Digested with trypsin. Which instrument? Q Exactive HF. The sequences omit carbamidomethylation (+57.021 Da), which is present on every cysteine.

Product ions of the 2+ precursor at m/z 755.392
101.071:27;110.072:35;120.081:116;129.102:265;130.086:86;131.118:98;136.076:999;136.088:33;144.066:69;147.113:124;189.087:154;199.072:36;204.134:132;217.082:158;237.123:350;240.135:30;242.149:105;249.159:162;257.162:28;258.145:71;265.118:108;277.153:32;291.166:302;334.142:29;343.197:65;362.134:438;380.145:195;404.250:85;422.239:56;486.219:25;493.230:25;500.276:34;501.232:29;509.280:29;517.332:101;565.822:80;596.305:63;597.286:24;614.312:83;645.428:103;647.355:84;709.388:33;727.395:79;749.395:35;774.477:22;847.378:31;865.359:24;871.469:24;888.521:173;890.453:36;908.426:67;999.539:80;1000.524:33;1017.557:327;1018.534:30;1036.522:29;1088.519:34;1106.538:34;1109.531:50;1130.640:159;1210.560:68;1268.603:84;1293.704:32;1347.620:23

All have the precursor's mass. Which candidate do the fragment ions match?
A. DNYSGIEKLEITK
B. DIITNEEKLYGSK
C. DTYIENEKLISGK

C fits best. Match counts for b and y ions: 1 for A, 2 for B and 19 for C.

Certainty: very high, 99%
Interpreted peaks: {"y1-H2O": 129.10, "y1-NH3": 130.09, "imm Y": 136.08, "y1": 147.11, "a2": 189.09, "b2-H2O": 199.07, "y2": 204.13, "b2": 217.08, "internal TY-CO": 237.12, "internal EK-H2O": 240.14, "internal YI-CO": 249.16, "internal EK": 258.15, "internal TY": 265.12, "internal YI": 277.15, "y3": 291.17, "b3-H2O": 362.13, "b3": 380.15, "y4": 404.25, "internal IENE": 486.22, "b4": 493.23, "y9-H2O^2": 500.28, "internal ENEK": 501.23, "y9^2": 509.28, "y5": 517.33, "y10^2": 565.82, "y6": 645.43, "y11^2": 647.36, "y7": 774.48, "b7": 865.36, "y8": 888.52, "y9-H2O": 999.54, "y9-NH3": 1000.52, "y9": 1017.56, "b9-H2O": 1088.52, "b9": 1106.54, "y10": 1130.64, "y11": 1293.70}